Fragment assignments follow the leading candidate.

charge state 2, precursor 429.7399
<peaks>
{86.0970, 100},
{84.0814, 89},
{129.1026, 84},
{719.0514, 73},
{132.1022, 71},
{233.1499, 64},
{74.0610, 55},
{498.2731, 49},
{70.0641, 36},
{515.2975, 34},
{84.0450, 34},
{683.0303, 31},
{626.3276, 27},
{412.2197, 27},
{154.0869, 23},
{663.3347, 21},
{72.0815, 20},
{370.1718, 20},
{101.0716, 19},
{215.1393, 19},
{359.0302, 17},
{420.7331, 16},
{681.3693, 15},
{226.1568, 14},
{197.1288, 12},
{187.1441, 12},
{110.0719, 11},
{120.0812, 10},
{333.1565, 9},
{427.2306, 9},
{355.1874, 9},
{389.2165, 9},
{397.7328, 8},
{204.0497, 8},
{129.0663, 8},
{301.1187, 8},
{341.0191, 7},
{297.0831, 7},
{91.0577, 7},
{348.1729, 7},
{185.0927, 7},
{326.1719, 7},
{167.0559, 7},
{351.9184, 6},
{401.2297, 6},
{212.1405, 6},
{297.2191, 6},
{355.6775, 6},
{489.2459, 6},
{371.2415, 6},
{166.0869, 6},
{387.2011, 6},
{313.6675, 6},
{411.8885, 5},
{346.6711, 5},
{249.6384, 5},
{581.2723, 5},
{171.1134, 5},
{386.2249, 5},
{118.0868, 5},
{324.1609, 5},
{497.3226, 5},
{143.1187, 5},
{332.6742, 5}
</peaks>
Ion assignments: immonium L/I (86.0970), immonium K-NH3 (84.0814), y1+ (132.1022), y2+ (233.1499), immonium T (74.0610), b6+ (498.2731), immonium P (70.0641), immonium Q-NH3 (84.0450), b7+ (626.3276), int. PGSGA (370.1718), immonium Q (101.0716), y2-H2O+ (215.1393), parent-H2O++ (420.7331), b2+ (226.1568), b5+ (427.2306), b8-H2O++ (355.1874), b8-NH3++ (355.6775), b7++ (313.6675), b6++ (249.6384)
Best candidate: KPGSGAQTL - 0.90 or KPSGQQTL - 0.10
Another sequence also explains some of the peaks.
Mods: none; Molecular formula: C36H63N11O13; Monoisotopic mass: 857.4607 Da; Mass error: +5.3 ppm; Explained intensity: 52%; Neutral mass: 857.465 Da

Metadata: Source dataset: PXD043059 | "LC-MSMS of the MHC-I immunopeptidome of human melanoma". Organism(s): Homo sapiens. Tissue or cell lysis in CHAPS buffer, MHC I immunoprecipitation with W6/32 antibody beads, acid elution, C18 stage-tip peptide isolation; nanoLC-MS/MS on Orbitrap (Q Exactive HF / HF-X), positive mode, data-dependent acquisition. The sample: extract: MHC class I immunoprecipitated peptides. Which protease was used? None; the peptides were measured undigested.